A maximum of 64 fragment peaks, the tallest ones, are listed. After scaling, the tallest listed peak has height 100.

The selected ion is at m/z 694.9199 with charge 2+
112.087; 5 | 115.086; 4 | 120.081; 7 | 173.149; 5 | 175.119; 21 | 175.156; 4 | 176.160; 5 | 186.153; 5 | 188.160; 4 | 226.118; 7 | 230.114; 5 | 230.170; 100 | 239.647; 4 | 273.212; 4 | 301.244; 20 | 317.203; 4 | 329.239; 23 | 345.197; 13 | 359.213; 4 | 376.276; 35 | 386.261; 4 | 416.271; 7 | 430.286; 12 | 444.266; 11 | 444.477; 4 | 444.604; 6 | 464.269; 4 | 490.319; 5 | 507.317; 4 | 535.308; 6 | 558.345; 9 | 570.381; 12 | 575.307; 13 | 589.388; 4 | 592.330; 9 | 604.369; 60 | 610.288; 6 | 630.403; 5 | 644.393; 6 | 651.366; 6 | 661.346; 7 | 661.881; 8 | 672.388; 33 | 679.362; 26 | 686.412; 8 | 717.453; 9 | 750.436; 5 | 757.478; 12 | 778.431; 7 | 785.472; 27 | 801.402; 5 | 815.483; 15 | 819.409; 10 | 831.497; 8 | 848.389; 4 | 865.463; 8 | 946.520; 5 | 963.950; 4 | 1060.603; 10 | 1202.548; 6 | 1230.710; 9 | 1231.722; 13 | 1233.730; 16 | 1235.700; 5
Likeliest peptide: [TMT6plex]-VTQNLPMK[TMT6plex] (prob. 99%)
Mods: a TMT 6/10/11-plex tag on the N-terminus and a TMT 6/10/11-plex tag on K8
Chemical formula: C56[13C]8H111N13[15N]2O16S
Theoretical neutral mass: 1387.8263 Da
Precursor error: -0.8 ppm
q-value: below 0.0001
Organism: Rattus norvegicus
Neutral mass: 1387.825 Da
Fragment matches:
112.087; 5 "n/a" | 115.086; 4 "n/a" | 120.081; 7 "n/a" | 173.149; 5 "n/a" | 175.119; 21 "n/a" | 175.156; 4 "n/a" | 176.160; 5 "n/a" | 186.153; 5 "n/a" | 188.160; 4 "n/a" | 226.118; 7 "n/a" | 230.114; 5 "n/a" | 230.170; 100 "cleaved tag" | 239.647; 4 "n/a" | 273.212; 4 "n/a" | 301.244; 20 "a1" | 317.203; 4 "n/a" | 329.239; 23 "b1" | 345.197; 13 "n/a" | 359.213; 4 "n/a" | 376.276; 35 "y1" | 386.261; 4 "n/a" | 416.271; 7 "n/a" | 430.286; 12 "b2" | 444.266; 11 "n/a" | 444.477; 4 "n/a" | 444.604; 6 "n/a" | 464.269; 4 "n/a" | 490.319; 5 "n/a" | 507.317; 4 "y2" | 535.308; 6 "n/a" | 558.345; 9 "b3" | 570.381; 12 "n/a" | 575.307; 13 "n/a" | 589.388; 4 "n/a" | 592.330; 9 "n/a" | 604.369; 60 "y3" | 610.288; 6 "n/a" | 630.403; 5 "n/a" | 644.393; 6 "a4" | 651.366; 6 "n/a" | 661.346; 7 "n/a" | 661.881; 8 "n/a" | 672.388; 33 "b4" | 679.362; 26 "n/a" | 686.412; 8 "p-NH3^2+" | 717.453; 9 "y4" | 750.436; 5 "n/a" | 757.478; 12 "a5" | 778.431; 7 "n/a" | 785.472; 27 "b5" | 801.402; 5 "n/a" | 815.483; 15 "n/a" | 819.409; 10 "n/a" | 831.497; 8 "y5" | 848.389; 4 "n/a" | 865.463; 8 "n/a" | 946.520; 5 "n/a" | 963.950; 4 "n/a" | 1060.603; 10 "y7" | 1202.548; 6 "n/a" | 1230.710; 9 "n/a" | 1231.722; 13 "n/a" | 1233.730; 16 "n/a" | 1235.700; 5 "n/a"

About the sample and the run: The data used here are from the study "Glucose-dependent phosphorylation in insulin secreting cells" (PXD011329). Sample from Rattus norvegicus. Conditions of this sample: strain: INS-1E; material: cell lysate; medium: Krebs-Ringer bicarbonate HEPES buffer; multiplexed conditions: high glucose 16.7 mM and low glucose 2.5 mM at 5, 30 and 60 min. Digestion enzyme: trypsin. Instrument of acquisition: LTQ Orbitrap Elite.